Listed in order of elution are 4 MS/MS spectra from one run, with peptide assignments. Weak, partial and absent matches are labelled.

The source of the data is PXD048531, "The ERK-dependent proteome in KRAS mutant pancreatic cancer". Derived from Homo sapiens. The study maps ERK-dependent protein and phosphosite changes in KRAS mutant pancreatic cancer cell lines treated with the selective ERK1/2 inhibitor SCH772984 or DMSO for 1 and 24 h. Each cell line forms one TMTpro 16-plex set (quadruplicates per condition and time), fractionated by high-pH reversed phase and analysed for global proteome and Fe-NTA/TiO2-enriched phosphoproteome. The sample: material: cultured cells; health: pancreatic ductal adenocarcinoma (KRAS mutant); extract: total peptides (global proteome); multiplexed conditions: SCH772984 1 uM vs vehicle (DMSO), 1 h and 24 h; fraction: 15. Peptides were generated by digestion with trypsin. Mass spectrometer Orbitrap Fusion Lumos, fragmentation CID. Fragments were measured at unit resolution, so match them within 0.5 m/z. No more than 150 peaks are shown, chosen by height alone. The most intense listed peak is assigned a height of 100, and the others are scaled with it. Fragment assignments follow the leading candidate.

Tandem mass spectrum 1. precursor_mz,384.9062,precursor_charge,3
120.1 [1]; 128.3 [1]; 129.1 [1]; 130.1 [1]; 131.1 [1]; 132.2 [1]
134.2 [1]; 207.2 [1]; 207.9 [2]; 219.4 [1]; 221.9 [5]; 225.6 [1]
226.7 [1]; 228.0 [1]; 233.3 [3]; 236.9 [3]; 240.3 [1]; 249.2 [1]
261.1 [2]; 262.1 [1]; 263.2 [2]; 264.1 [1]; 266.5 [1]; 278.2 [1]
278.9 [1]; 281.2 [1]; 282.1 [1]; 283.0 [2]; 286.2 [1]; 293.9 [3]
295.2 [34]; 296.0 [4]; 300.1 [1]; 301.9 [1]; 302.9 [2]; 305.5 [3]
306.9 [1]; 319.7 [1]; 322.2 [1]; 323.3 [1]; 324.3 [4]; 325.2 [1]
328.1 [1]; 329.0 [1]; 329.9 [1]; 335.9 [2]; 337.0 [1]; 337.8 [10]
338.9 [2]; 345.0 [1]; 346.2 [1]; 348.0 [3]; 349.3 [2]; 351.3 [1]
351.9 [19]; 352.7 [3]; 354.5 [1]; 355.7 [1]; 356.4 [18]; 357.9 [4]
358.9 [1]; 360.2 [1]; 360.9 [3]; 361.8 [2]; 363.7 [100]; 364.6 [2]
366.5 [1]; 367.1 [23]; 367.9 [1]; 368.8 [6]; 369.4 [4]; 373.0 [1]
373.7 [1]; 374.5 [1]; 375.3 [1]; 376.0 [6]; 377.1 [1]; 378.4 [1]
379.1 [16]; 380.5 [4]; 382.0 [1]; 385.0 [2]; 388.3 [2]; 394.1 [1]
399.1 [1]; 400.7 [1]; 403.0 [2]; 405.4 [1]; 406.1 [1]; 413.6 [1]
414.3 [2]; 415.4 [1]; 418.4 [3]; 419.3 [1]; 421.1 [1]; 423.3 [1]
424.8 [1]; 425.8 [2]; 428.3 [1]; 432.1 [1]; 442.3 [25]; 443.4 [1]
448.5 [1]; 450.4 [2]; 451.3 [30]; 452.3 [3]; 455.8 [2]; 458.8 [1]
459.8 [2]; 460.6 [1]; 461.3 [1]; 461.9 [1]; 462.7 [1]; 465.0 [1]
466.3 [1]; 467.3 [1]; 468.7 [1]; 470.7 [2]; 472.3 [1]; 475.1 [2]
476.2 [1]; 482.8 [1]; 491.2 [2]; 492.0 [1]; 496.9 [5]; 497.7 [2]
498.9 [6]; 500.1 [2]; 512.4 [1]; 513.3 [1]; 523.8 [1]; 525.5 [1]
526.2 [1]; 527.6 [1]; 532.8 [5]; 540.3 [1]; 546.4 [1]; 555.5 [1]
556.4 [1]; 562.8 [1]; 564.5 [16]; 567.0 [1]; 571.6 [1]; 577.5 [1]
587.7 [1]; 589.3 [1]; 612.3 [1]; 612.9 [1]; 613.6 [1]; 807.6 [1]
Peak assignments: no assignments
Proposed peptide: no peptide assigned
Measured neutral mass: 1151.697 Da

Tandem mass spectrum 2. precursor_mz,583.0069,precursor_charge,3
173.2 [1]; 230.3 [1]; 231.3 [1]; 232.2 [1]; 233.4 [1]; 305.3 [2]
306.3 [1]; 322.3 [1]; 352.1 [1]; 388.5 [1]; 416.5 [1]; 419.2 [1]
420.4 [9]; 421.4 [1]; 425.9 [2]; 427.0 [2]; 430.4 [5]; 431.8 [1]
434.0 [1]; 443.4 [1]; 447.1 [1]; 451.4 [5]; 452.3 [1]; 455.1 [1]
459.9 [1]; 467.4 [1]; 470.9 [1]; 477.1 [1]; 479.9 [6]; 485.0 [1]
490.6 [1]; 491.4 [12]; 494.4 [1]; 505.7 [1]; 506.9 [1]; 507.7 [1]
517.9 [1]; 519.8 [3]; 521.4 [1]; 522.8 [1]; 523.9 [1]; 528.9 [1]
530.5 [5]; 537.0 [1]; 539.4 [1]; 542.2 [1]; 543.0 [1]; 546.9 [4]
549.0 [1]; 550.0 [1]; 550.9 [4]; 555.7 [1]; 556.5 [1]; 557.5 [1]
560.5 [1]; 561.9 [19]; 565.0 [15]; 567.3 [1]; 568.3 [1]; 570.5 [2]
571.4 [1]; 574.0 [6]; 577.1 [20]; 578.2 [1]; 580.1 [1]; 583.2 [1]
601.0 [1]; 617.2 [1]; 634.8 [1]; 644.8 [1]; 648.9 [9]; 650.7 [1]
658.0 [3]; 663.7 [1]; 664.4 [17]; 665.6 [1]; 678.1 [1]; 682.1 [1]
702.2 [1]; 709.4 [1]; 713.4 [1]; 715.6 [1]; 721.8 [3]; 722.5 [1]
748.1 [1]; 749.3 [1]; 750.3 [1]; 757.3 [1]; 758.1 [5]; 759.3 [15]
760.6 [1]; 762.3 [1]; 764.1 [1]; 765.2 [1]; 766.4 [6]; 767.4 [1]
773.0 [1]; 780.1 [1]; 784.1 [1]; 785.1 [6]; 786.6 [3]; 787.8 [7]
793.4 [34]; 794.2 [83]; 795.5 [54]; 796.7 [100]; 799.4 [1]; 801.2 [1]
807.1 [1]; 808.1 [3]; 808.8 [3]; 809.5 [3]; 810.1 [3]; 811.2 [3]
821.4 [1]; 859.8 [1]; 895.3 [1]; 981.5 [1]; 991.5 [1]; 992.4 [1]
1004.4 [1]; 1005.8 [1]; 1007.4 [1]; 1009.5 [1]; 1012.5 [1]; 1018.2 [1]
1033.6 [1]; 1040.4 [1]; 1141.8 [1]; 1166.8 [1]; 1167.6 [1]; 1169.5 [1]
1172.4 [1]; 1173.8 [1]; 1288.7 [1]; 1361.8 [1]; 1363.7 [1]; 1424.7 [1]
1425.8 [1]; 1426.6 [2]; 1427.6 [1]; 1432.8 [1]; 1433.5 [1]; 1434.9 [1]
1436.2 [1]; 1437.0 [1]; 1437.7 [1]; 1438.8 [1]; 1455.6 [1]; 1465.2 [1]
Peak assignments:
- 451.4: y1+ +K(+304.21)
- 766.4: y4+ +GEE
- 664.4: y6++ +K(+304.21)E
- 420.4: b1+ +(+304.21)-D
- 427.0: b2++ +K(+304.21)
- 491.4: b3++ +E
- 519.8: b4++ +G
- 648.9: b6++ +EE
- 577.1: parent-H2O+++
- 421.4: b1+ iso1
- 452.3: y1+ iso1
- 767.4: y4+ iso1
Proposed peptide: (+304.21)-DK(+304.21)EGEEK(+304.21) - 75%
Measured neutral mass: 1745.999 Da

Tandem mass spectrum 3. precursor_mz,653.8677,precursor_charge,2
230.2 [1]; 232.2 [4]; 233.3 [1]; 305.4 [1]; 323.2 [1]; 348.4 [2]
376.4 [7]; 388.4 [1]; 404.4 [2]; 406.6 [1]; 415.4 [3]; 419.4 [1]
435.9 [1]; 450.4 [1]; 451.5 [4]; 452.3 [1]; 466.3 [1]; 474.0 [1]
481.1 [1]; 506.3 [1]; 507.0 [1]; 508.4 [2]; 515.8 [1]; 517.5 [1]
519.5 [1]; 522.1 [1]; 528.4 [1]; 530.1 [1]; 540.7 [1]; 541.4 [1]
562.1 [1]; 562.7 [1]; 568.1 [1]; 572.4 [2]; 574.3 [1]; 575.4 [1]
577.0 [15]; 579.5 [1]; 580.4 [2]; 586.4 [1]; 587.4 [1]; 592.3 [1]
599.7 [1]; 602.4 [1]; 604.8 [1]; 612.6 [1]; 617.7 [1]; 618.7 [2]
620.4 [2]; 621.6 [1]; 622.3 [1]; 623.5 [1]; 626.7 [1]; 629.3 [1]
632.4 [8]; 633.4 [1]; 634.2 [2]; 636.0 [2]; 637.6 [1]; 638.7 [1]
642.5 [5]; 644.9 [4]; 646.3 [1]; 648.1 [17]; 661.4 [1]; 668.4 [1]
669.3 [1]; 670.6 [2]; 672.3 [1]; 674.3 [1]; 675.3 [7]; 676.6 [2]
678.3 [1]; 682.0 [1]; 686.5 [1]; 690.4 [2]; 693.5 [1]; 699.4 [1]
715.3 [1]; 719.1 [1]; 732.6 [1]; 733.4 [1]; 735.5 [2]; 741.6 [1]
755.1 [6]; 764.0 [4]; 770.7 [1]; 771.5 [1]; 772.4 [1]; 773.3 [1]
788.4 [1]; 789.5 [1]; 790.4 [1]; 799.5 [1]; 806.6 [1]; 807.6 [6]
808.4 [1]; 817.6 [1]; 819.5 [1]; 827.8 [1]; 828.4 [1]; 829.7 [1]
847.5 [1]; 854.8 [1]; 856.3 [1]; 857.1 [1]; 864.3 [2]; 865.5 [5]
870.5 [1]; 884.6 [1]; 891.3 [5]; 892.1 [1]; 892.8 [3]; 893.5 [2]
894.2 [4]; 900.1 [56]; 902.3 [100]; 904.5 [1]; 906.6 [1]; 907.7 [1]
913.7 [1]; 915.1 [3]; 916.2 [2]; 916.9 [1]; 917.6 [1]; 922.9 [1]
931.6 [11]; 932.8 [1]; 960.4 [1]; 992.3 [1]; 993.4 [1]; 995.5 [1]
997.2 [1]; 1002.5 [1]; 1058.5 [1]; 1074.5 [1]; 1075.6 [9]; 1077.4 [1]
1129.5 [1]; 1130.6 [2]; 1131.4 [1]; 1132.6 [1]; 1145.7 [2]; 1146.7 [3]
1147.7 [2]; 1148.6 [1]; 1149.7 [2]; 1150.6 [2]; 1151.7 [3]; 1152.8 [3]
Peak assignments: no assignments
Proposed peptide: none found
Measured neutral mass: 1305.721 Da

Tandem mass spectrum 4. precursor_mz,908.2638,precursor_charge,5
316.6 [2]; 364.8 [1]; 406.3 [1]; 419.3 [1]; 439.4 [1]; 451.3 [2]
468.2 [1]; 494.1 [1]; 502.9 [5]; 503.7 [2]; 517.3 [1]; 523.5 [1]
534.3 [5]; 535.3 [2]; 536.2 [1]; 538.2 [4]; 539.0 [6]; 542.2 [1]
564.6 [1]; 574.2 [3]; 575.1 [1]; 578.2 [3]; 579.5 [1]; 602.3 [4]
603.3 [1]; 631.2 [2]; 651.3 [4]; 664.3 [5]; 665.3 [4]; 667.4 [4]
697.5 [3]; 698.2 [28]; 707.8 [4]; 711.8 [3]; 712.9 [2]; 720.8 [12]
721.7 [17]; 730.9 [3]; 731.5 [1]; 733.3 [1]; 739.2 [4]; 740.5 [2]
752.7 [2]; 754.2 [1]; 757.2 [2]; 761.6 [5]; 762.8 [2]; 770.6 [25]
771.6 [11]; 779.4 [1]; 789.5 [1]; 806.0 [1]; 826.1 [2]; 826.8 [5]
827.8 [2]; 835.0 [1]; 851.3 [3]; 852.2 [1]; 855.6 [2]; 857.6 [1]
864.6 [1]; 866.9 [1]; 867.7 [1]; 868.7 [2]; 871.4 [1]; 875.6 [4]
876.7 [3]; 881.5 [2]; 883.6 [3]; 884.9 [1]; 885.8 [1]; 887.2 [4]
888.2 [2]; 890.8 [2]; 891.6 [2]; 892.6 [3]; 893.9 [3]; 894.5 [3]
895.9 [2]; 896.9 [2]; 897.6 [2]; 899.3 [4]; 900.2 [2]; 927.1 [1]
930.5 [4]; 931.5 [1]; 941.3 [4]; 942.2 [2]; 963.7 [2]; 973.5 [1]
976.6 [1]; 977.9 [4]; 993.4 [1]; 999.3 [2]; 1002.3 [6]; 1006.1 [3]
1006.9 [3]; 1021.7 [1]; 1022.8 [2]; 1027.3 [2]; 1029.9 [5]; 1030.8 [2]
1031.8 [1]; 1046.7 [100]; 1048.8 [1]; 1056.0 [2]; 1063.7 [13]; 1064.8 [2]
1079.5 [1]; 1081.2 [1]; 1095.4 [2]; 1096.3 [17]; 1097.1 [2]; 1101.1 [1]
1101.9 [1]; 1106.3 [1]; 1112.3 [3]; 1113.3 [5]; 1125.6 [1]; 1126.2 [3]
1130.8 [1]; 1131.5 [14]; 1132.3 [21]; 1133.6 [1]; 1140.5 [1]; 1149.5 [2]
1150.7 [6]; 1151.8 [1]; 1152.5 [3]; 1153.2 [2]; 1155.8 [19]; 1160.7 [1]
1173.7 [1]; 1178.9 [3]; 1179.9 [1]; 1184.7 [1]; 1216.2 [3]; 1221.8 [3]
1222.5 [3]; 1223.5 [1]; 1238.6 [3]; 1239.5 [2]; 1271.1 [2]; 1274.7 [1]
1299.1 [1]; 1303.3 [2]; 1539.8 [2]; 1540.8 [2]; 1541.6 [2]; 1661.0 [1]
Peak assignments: no assignments
Proposed peptide: no peptide assigned
Measured neutral mass: 4536.283 Da